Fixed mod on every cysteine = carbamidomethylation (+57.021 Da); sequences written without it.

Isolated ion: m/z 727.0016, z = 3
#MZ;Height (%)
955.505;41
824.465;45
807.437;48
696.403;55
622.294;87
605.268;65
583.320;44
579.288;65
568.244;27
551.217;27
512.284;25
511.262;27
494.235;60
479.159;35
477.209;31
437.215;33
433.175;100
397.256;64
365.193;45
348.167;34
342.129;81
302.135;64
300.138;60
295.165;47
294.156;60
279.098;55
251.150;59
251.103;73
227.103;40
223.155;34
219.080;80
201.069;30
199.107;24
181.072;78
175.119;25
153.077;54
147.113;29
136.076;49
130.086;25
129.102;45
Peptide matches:
1. [+43.0058]-HLAEQPEDCTMQLADHIK	near certain
Modifications: carbamylation on the N-terminus
Share of listed intensity explained: 58%
Cleavages seen: 12 of 17
Taxon: Homo sapiens
Precursor neutral mass: 2177.983 Da
Stretches of unproven order: P6-T10, H16-I17
Assignments: 129.102 = y1-H2O; 130.086 = y1-NH3; 147.113 = y1; 153.077 = a1; 181.072 = b1; 199.107 = int PE-CO; 223.155 = int HI-CO; 227.103 = int PE; 251.150 = int HI; 294.156 = b2; 342.129 = int PED; 365.193 = b3; 397.256 = y3; 437.215 = int LADH; 494.235 = b4; 512.284 = y4; 583.320 = y5; 605.268 = b5-NH3; 622.294 = b5; 696.403 = y6; 807.437 = y7-NH3; 824.465 = y7; 955.505 = y8

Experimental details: Derived from Homo sapiens. Conditions of this sample: clinical group: histologically normal; time: adult; material: monocytes; extract: basic reversed-phase peptide fractionation; method: basic reversed-phase fractionation, LTQ Orbitrap Elite; fraction: 20. Fragmentation mode: HCD.